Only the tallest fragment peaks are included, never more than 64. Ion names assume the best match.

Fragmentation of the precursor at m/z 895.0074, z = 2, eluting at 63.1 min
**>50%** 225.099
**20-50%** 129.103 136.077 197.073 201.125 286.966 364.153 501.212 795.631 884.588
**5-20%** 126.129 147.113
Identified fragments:
y1-18: 129.103
Y immonium: 136.077
y1: 147.113
internal-IS: 201.125
b2: 225.099
internal-SEF: 364.153
b4: 501.212
y8: 884.588
Suggested sequence: HSEFIQYPISLLTIK
Est. probability: 90%
Mods: none | Molecular formula: C85H133N19O23 | Precursor error: +10.1 ppm | Explained intensity: 76% | Protein's organism: Dictyostelium discoideum

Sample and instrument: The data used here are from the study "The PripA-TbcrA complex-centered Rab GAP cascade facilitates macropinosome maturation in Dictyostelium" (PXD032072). Sample from Dictyostelium discoideum. Anti-GFP immunoprecipitation from cell lysates, SDS-PAGE, lane cut into three slices, in-gel trypsin digestion; Easy-nLC1000 C18 120 min gradient, Q Exactive top-15 DDA HCD. Digestion protease: trypsin. Precursors were fragmented using HCD; instrument: Q Exactive.